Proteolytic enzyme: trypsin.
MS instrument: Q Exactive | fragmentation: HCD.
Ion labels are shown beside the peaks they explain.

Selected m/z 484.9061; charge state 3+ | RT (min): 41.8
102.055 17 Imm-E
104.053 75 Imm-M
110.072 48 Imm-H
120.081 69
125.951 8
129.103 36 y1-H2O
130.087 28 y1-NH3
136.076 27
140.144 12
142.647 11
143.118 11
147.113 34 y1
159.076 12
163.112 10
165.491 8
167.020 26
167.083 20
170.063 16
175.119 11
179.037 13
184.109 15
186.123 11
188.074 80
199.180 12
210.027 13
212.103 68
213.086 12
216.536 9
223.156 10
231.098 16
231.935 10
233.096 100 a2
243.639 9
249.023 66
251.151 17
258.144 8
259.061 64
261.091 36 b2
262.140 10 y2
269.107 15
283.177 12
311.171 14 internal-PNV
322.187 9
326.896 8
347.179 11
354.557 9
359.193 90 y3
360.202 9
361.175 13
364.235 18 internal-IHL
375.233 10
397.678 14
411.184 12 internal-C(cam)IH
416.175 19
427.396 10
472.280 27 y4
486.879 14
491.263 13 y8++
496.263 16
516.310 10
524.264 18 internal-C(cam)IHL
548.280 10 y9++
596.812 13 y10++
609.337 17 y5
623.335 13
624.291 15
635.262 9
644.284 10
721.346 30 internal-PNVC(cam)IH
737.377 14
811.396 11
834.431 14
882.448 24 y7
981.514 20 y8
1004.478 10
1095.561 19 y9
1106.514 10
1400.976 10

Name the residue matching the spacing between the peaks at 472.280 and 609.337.
The gap amounts to 137.057; the matching residue is histidine (H) at residue mass 137.059.

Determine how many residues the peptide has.
12 amino acid residues.

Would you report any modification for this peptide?
Yes. Present: carbamidomethylation on C6.

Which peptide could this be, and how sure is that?
MEPNVC(cam)IHLPDK, almost certain